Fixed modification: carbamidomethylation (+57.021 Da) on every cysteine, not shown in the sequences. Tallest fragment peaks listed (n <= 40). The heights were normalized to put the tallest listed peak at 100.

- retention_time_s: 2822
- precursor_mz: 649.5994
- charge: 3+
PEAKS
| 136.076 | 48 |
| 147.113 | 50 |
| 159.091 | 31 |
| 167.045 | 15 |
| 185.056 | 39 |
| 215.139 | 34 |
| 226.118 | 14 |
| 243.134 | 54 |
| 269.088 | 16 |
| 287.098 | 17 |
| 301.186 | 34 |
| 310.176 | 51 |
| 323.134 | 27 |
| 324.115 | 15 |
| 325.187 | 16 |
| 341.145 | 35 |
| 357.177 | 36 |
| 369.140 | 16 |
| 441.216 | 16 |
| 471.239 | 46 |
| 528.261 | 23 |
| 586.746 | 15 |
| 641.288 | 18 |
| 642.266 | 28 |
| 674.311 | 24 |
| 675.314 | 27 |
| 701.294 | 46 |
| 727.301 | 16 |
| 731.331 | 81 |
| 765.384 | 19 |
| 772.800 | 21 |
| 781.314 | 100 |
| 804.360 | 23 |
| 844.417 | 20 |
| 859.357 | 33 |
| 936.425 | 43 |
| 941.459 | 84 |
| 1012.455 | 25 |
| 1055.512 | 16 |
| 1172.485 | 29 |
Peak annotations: 147.113 = y1; 310.176 = y2; 441.216 = y3; 675.314 = y5; 804.360 = y6; 1012.455 = y8; 1172.485 = y9; 586.746 = y9^2; 701.294 = y11^2; 781.314 = y12^2; 859.357 = y14^2; 287.098 = b3; 642.266 = y10-17^2; 772.800 = y12-17^2; 269.088 = b3-18; 369.140 = b4-17; 136.076 = imm Y
Leading candidate: NN(deam)GVCTQCAHESFMYK [95%]
Modified residues: deamidation on N2; Chemical formula: C80H119N23O28S3; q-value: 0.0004; Protein: VSP (GL50803_0041472, A8BBQ0); Observed mass: 1945.776 Da; Residues whose order the peaks leave open: N1-N2, T6-Q7, A9-H10, S12-F13

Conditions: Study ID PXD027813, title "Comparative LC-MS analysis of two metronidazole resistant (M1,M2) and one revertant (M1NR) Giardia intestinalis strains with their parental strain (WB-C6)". Material from Giardia lamblia ATCC 50803 was analysed. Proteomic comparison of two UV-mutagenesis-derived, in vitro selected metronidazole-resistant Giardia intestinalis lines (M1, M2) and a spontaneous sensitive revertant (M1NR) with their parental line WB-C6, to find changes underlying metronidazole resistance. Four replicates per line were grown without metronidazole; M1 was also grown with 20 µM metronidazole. Sample conditions: material: trophozoite cells; medium: TYI-S-33; strain: WB-C6; genotype: parental, metronidazole sensitive. Proteins were cut into peptides with trypsin. The mass spectrometer used was Q Exactive Plus, with HCD as the fragmentation method.